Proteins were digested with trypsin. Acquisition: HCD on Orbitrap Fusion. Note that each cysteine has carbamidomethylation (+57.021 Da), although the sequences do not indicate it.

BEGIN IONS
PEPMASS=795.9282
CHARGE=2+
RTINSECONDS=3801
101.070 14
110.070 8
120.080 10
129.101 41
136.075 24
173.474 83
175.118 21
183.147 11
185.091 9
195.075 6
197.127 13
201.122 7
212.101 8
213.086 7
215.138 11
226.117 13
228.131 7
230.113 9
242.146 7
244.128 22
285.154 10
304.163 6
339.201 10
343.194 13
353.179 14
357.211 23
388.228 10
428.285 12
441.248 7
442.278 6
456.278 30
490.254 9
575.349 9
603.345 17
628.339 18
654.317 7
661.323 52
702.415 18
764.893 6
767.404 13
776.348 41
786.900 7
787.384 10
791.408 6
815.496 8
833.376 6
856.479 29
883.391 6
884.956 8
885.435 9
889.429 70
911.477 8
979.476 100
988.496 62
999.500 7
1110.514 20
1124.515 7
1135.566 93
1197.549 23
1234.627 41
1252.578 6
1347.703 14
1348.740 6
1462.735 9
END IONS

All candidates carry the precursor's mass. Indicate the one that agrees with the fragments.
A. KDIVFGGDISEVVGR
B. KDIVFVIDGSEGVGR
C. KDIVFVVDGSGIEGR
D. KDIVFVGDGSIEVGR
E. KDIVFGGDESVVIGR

B, which is KDIVFVIDGSEGVGR. The number of matched b and y ions is 10 for A, 15 for B, 12 for C, 12 for D and 10 for E.

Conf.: 99%
Marked peaks:
mz,ion
120.080,Imm-F
175.118,y1
226.117,b2-18
244.128,b2
339.201,b3-18
357.211,b3
388.228,y4
428.285,a4
456.278,b4
575.349,a5
603.345,b5
661.323,y7
702.415,b6
776.348,y8
815.496,b7
889.429,y9
988.496,y10
1135.566,y11
1234.627,y12
1462.735,y14